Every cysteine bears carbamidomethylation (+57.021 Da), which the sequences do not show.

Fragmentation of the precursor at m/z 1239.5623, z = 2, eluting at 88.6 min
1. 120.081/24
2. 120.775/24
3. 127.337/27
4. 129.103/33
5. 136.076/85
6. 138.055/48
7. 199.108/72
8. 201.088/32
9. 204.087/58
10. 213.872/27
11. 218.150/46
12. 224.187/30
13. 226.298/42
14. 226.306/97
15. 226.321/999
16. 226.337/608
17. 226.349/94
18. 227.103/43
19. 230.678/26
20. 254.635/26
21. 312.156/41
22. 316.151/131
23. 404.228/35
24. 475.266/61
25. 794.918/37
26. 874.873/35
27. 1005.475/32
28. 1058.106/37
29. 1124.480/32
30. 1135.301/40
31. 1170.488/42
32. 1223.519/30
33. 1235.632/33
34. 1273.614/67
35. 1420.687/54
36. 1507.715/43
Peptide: ASSSGFADFTSFGNEEQQLAWAK
ID confidence: good
Other contenders: nothing close
Elemental formula: C110H156N28O38 | Calculated mass: 2477.1135 Da | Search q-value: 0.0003 | Taxon: Rattus norvegicus
Labelled peaks: 218.150 [y2]; 404.228 [y3]; 475.266 [y4]; 1273.614 [y11]; 1420.687 [y12]; 1507.715 [y13]; 129.103 [y1-H2O]; 120.081 [immonium F]

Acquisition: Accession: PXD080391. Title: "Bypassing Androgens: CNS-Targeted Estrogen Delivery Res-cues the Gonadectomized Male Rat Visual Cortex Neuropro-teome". Source organism: Rattus norvegicus. Sample conditions: strain: Brown Norway; material: visual cortex. enzyme=trypsin. Analysis was carried out on Orbitrap Exploris 480.